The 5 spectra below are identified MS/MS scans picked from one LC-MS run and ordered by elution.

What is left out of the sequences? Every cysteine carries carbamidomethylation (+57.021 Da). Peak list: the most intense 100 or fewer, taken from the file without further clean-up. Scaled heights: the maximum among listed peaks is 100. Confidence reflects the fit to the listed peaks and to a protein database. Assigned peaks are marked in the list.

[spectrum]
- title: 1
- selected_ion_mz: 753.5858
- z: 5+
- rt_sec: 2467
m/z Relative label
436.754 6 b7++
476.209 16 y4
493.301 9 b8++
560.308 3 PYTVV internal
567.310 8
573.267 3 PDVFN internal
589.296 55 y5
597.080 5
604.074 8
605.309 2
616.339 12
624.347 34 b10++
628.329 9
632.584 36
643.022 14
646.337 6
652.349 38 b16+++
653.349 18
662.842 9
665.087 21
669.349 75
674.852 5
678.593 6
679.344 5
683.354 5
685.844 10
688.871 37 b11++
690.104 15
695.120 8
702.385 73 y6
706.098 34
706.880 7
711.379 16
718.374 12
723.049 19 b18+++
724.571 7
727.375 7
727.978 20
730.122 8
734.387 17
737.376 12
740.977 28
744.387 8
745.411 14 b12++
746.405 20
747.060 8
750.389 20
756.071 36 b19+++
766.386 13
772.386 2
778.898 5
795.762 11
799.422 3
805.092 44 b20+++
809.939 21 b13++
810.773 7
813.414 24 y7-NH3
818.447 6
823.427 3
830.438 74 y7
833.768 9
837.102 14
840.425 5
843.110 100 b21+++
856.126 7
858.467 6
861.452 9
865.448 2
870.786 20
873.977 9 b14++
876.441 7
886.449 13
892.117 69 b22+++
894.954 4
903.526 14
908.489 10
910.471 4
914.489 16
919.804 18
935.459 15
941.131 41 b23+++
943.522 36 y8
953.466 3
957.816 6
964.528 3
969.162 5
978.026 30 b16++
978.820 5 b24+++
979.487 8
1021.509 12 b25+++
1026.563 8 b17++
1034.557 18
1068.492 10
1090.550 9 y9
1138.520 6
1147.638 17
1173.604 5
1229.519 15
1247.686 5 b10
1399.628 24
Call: RRPYTVVLFDEIEKAHPDVFNM[Oxidation]M[Oxidation]LQILEDGR
Estimated probability: 99%

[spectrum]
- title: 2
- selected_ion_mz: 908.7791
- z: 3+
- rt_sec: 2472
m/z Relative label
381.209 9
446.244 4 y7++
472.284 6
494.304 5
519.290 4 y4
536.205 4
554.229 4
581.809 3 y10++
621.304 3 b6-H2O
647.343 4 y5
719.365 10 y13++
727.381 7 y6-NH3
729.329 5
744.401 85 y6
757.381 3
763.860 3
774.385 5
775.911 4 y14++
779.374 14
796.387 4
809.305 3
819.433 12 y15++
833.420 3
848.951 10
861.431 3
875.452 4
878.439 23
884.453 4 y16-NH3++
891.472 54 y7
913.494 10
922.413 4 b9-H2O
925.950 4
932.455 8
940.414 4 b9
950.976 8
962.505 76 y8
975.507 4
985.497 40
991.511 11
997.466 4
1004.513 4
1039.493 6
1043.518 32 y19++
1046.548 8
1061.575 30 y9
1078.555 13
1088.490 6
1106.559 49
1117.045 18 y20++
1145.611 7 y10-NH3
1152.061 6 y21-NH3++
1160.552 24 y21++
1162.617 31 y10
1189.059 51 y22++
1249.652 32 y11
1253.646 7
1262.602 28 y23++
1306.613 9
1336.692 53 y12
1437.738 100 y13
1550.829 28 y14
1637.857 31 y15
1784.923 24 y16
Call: LSFGSFDADFSITSSTVAFPQSEKR
Estimated probability: 99%

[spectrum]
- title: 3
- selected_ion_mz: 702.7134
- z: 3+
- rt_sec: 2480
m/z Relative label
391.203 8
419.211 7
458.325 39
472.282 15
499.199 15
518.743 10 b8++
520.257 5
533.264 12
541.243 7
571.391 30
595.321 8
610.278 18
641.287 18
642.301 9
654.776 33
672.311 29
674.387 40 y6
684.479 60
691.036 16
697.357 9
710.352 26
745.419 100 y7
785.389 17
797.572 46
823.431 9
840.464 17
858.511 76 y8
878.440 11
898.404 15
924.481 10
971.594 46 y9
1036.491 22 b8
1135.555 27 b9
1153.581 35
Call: EFKECLTQVLIATDVIAR
Estimated probability: 90%

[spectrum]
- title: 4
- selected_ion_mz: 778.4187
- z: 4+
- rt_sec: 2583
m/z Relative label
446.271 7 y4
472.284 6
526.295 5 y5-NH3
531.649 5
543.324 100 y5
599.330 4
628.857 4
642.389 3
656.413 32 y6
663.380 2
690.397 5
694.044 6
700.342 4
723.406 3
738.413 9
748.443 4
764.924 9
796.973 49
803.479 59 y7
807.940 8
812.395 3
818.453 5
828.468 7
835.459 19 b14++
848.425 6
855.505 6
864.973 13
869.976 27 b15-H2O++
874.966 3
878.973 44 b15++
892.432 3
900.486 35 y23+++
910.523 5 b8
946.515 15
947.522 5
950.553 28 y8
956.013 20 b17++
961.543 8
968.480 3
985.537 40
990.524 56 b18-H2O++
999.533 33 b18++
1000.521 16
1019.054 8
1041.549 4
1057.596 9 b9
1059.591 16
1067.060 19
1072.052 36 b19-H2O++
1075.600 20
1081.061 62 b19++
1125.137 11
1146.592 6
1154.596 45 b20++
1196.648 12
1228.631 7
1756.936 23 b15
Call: LLGQKQELFFSHQLSPGSYFFLPLGTR
Estimated probability: 90%
Further peaks fit a co-eluting peptide: FSQGLANSFALHLQQLSAPFR/3 at m/z 778.08, with 690.40 = y6, 818.45 = y7, 946.52 = y8, 1059.59 = y9

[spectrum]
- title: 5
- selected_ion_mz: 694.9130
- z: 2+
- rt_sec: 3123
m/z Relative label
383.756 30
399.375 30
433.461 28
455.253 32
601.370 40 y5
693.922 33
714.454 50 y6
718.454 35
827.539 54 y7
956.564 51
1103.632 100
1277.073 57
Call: VSVFELLNNILK
Estimated probability: 90%

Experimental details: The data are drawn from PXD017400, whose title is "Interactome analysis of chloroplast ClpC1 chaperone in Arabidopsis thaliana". Sample organism: Arabidopsis thaliana. Sample details: material: rosette leaf, StrepTactin affinity eluate. Proteolysis was carried out with trypsin. Mass spectrometer used: Q Exactive.